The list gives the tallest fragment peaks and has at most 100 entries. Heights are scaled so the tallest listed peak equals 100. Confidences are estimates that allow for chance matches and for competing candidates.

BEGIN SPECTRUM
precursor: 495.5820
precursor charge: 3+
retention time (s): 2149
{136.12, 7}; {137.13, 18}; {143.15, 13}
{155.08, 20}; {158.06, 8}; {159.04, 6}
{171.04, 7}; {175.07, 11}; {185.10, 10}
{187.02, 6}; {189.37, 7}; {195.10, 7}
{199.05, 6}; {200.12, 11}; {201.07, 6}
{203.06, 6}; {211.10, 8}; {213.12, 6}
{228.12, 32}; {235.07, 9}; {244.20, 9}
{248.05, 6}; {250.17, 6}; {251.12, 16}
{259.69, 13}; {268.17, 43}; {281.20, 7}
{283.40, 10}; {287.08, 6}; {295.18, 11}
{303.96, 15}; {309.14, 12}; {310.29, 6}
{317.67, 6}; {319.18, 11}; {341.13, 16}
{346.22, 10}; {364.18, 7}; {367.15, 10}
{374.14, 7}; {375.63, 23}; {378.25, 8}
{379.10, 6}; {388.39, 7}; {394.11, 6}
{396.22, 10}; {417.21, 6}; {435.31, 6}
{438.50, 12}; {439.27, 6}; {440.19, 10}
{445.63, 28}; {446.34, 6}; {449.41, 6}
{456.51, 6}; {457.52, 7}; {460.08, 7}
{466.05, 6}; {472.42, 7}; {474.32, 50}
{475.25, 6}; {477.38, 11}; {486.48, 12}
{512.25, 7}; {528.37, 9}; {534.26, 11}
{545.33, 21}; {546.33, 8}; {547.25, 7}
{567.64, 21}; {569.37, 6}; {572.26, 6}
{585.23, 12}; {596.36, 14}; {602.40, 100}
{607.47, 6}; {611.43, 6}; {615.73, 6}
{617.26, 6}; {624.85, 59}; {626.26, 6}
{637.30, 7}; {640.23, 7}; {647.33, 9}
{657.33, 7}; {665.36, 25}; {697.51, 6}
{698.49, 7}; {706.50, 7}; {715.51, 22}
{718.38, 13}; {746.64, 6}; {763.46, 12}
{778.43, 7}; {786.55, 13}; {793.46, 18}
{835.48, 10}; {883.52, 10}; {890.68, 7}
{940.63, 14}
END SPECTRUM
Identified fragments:
m/z 175.07: y1 +R
m/z 474.32: y4 +GIE
m/z 602.40: y6 +GA
m/z 715.51: y7 +L
m/z 786.55: y8 +A
m/z 940.63: y10 +GP
m/z 528.37: y5-NH3
m/z 228.12: b2-H2O
m/z 396.22: b4-H2O
m/z 545.33: b5 or y5
m/z 883.52: b9 or y9
m/z 475.25: y4 isotope
Possible sequences:
1. (cam)-MGPAMGPALGAGIER - uncertain, 40%
2. M(cam)GPAMGPALGAGIER - outside chance, 20%
3. MGPAM(cam)GPALGAGIER - outside chance, 5%
4. none of these - outside chance, 35%

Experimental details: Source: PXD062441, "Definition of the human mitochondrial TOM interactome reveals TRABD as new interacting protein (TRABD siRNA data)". organism=Homo sapiens. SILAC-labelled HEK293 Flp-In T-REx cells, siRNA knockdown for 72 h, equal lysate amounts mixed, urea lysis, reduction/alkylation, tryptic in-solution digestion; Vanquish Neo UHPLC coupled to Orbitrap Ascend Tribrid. Sample conditions: strain: HEK293 Flp-In T-REx; material: whole cell lysate; medium: SILAC DMEM high glucose with 10% dialyzed FBS; time: 72 h after siRNA transfection; silac mix: TRABD siRNA versus non-targeting siRNA. Enzymatic digestion was performed using trypsin. For these measurements the instrument was Orbitrap Ascend and fragmentation was done by HCD. Fragment m/z values are accurate only to about 0.5.